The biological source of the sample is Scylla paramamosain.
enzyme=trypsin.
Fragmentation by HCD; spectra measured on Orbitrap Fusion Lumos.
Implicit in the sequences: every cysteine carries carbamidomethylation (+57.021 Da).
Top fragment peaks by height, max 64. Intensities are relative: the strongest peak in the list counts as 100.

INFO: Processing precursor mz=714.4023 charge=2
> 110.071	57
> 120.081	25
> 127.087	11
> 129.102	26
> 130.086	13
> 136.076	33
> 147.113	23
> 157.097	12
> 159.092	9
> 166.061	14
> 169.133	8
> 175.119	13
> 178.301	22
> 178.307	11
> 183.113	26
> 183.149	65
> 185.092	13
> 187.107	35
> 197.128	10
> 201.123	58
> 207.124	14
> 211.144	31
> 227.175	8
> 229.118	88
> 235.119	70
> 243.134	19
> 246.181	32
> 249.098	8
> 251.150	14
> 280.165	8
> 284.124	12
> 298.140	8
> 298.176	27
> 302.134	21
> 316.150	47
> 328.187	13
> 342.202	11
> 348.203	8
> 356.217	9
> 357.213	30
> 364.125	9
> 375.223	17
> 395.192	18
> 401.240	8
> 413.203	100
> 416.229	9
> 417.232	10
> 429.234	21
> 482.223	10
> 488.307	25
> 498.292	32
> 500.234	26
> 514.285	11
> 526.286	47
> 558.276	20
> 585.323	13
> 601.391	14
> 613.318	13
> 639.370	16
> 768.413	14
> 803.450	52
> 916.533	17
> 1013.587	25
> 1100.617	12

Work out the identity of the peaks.
147.11 y1+ +K, 246.18 y2+ +V, 375.22 y3+ +E, 488.31 y4+ +I, 601.39 y5+ +I, 803.45 y7+ +SD, 916.53 y8+ +I, 1013.59 y9+ +P, 1100.62 y10+ +S, 229.12 b2+ +LD, 328.19 b3+ +V, 129.10 y1-H2O+, 130.09 y1-NH3+, 357.21 y3-H2O+, 498.29 y9-H2O++, 201.12 a2+, 280.17 SPI-H2O internal, 284.12 DVS-H2O internal, 298.14 ISD-H2O internal, 298.18 SPI internal, 302.13 DVS internal, 316.15 ISD internal, 342.20 DII internal, 356.22 IIE internal, 413.20 PISD internal, 429.23 ISDI internal, 526.29 PISDI internal, 639.37 PISDII internal

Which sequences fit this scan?
LDVSPISDIIEVK 0.99

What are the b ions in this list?
b2 and b3.

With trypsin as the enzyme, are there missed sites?
No site was missed.

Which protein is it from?
Electron transfer flavoprotein alpha/beta-subunit N-terminal domain-containing protein (O3P69_000669, A0AAW0UT87), residues 127 to 139.